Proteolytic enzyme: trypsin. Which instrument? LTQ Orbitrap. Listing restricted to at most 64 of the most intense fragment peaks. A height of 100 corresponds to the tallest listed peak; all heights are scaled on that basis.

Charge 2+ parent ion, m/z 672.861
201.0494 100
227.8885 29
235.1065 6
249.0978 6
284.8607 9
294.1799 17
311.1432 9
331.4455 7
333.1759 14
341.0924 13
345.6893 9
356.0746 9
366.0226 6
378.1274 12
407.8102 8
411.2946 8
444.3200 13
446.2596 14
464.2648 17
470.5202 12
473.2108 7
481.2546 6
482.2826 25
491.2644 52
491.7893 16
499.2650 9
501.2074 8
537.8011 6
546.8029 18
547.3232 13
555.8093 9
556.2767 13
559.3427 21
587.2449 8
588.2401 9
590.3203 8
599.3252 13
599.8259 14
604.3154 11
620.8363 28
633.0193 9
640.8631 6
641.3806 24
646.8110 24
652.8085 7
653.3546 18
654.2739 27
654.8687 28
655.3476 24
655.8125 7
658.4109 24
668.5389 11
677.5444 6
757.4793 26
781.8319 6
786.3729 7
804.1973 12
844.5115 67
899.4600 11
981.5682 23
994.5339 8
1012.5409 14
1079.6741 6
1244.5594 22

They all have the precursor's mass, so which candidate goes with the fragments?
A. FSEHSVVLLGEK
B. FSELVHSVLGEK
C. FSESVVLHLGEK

A: FSEHSVVLLGEK. Matched b and y ions by option: 15 for A, 8 for B and 8 for C.

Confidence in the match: 99%
Ions assigned: {"b2": 235.1065, "y3": 333.1759, "y4": 446.2596, "a4": 473.2108, "y9-H2O²⁺": 482.2826, "b4": 501.2074, "y10-H2O²⁺": 546.8029, "y10²⁺": 555.8093, "y5": 559.3427, "b5": 588.2401, "y11-H2O²⁺": 590.3203, "y11²⁺": 599.3252, "y11²⁺ iso1": 599.8259, "y6-NH3": 641.3806, "y6": 658.4109, "y7": 757.4793, "b7": 786.3729, "y8": 844.5115, "b8": 899.4600, "y9": 981.5682, "b9-H2O": 994.5339, "b9": 1012.5409}